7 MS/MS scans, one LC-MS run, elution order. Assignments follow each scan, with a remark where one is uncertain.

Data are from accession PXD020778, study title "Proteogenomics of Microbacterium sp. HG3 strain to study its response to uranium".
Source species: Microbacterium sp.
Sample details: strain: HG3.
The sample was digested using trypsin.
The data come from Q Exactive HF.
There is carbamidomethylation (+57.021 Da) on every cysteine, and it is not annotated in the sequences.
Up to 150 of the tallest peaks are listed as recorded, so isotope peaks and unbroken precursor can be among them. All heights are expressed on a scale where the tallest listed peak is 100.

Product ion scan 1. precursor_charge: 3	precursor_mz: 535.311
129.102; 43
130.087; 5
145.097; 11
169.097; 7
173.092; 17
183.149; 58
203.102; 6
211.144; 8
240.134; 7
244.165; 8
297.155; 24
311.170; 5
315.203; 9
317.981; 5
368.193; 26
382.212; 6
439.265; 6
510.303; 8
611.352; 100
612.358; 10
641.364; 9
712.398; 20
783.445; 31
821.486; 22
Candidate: TTAKPAAAAPIPAQAPK
Estimated probability: 90%
Could also be: n/a
Matched peaks:
y6	611.352
int PI-CO	183.149
y1-H2O	129.102
b9	783.445
int PAQA	368.193
int PAQ	297.155
y8	821.486
b8	712.398
int TA	173.092
int TA-CO	145.097
y6 isotope	612.358
y3	315.203
b7	641.364
int PI	211.144
y2	244.165
int PAA	240.134
int PA	169.097
b2	203.102
int PAAA	311.170
y1-NH3	130.087

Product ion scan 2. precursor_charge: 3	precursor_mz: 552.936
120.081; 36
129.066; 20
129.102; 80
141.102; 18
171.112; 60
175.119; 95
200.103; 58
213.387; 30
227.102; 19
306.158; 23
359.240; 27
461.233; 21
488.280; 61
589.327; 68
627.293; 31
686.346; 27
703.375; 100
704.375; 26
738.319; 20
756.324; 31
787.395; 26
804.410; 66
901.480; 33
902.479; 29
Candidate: PAHSFSEPTNTEAIR
Estimated probability: 99%
Could also be: n/a
Matched peaks:
y6	703.375
y1	175.119
y5	589.327
y7	804.410
y4	488.280
imm. F	120.081
y8	901.480
b7	756.324
b6	627.293
y8 isotope	902.479
y6-NH3	686.346
y3	359.240
y7-NH3	787.395
y6 isotope	704.375
b3	306.158
b7-H2O	738.319
int EP	227.102
a2	141.102

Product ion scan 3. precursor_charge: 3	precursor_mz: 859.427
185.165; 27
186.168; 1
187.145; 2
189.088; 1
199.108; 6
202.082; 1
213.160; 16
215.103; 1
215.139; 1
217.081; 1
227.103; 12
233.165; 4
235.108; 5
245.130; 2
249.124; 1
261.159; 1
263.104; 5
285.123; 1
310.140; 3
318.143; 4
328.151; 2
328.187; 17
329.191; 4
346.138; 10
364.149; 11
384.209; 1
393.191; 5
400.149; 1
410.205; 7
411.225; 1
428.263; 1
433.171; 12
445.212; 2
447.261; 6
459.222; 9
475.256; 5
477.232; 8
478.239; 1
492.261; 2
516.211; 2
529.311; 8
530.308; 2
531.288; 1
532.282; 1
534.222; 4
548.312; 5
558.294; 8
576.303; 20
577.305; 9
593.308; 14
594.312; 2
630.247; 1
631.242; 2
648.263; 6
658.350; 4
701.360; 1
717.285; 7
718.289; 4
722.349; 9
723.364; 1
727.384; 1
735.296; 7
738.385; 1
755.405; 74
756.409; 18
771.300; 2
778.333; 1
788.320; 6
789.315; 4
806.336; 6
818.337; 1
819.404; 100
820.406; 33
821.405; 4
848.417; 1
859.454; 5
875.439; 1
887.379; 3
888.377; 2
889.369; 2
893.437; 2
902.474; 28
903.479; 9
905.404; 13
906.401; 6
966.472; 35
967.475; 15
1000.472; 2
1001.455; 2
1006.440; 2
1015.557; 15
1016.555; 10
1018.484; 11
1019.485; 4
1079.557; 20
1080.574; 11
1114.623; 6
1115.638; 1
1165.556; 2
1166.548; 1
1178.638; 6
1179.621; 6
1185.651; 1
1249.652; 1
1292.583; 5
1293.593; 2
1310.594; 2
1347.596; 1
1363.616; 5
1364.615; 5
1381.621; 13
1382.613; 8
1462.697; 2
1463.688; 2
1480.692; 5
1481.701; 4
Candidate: LIDFTPGYDTNSAVLFPETVAM[+15.9949]R at M+3
Estimated probability: 80%
Could also be: LIDFTPGYDTN[+0.9840]SAVLFPETVAM[+15.9949]R at M+2 - 10%
Either deamidation, or the instrument picked a heavier isotope.
Matched peaks for the first candidate:
y7	819.404
y7-CH4SO	755.405
y8	966.472
y7 isotope	820.406
y8-CH4SO	902.474
y9	1079.557
y7-CH4SO isotope	756.409
y8 isotope	967.475
y9-CH4SO	1015.557
y5	593.308
int PGYD	433.171
int DFT	364.149
int DFT-H2O	346.138
y9-CH4SO isotope	1016.555
y8-CH4SO isotope	903.479
y6	722.349
int IDFT	477.232
y5-CH4SO	529.311
y7²⁺	410.205
int PGYDTN	648.263
y10-CH4SO	1114.623
y3	393.191
y3-CH4SO	329.191
y6-CH4SO	658.350
y7 2nd isotope	821.405
int PGYDT	534.222
int PGY	318.143
int PET-H2O	310.140
y4	492.261
y5 isotope	594.312
int PET	328.151
y11	1249.652
y4-CH4SO	428.263
int IDFT isotope	478.239

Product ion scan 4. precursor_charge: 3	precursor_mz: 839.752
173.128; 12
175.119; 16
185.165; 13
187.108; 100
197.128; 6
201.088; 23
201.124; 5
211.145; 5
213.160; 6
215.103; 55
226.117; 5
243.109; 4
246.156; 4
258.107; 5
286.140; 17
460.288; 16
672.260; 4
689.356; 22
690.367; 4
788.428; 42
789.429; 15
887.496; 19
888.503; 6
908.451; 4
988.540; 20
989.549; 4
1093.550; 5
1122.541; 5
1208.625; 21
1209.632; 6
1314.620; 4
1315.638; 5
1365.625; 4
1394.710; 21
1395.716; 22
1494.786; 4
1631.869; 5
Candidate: DVAEADALTHVWGYTVVNDITAR at M+1
Estimated probability: 99%
Could also be: n/a
Matched peaks:
a2	187.108
b2	215.103
y7	788.428
int AE	201.088
y6	689.356
y12 isotope	1395.716
y11	1208.625
y12	1394.710
y9	988.540
y8	887.496
b3	286.140
y1	175.119
y4	460.288
y7 isotope	789.429
int TV-CO	173.128
y8 isotope	888.503
y11 isotope	1209.632
int ADA	258.107
int TV	201.124
b11	1122.541
y2	246.156
y9 isotope	989.549

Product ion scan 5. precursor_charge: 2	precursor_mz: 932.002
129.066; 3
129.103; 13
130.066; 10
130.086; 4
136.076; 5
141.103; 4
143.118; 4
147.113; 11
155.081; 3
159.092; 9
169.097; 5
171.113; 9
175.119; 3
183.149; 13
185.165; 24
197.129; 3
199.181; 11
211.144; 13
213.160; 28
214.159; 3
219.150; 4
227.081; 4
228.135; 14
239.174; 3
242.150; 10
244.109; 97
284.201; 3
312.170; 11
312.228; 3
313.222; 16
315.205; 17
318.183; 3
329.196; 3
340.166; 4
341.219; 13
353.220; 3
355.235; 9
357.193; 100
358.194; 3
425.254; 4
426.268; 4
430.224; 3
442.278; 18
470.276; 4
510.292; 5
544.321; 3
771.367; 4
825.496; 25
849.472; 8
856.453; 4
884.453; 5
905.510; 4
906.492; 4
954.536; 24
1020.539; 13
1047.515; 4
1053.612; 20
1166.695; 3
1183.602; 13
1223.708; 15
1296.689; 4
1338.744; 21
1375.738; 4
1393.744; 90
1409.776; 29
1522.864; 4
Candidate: WGLIPLYNGPQ[+0.9840]IYTVK
Estimated probability: 80%
Could also be: WGLIPLYN[+0.9840]GPQIYTVK - 20%
The fragments leave the site open.
Matched peaks for the first candidate:
b3	357.193
b2	244.109
y12	1393.744
int IP-CO	183.149
int IP	211.144
y9	1020.539
y1-H2O	129.103
y10	1183.602
y1	147.113
int GL	171.113
imm. W	159.092
y7	849.472
y4	510.292
imm. Y	136.076
y12-H2O	1375.738
y8	906.492
y1-NH3	130.086
int GL-CO	143.118
y11	1296.689
b4	470.276
int GP	155.081
b3 isotope	358.194
a3	329.196

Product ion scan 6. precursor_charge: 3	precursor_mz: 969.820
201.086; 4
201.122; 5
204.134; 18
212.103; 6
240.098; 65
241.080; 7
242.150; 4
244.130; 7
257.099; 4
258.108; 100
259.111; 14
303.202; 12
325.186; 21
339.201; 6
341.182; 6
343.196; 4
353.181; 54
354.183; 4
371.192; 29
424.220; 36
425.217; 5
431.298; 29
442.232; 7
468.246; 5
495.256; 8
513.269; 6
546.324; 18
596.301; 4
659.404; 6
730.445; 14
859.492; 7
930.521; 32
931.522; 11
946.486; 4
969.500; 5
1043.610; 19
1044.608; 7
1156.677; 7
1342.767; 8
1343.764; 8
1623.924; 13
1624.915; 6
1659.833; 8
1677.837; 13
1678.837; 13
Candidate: QELAASSIDAQFNALEDVGELTEVEAR at M+2
Estimated probability: 50%
Could also be: n/a
Matched peaks:
b2	258.108
b2-H2O	240.098
b3-H2O	353.181
b4-H2O	424.220
b3	371.192
b2 isotope	259.111
b5-H2O	495.256
b2-NH3	241.080
b4	442.232
b5	513.269
int SI	201.122
y8	946.486
a3	343.196
b3-H2O isotope	354.183
int EA	201.086

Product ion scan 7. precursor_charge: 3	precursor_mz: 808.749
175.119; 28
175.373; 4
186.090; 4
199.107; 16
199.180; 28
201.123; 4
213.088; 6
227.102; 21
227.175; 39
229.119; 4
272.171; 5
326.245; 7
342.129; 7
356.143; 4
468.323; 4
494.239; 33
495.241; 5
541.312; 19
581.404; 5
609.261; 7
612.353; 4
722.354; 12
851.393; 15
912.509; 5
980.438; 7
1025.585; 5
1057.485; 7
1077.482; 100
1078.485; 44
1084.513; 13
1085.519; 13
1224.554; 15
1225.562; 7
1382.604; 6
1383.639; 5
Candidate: LLLAALDSELSAFPEELDGFDR at M+3
Estimated probability: 90%
Could also be: n/a
Matched peaks:
y9	1077.482
y9 isotope	1078.485
b2	227.175
y4	494.239
y1	175.119
a2	199.180
int PE	227.102
int PE-CO	199.107
y7	851.393
y10	1224.554
y6	722.354
y10 isotope	1225.562
y5	609.261
y8	980.438
y12	1382.604
y4 isotope	495.241
int LD	229.119
int PEE	356.143
int LS	201.123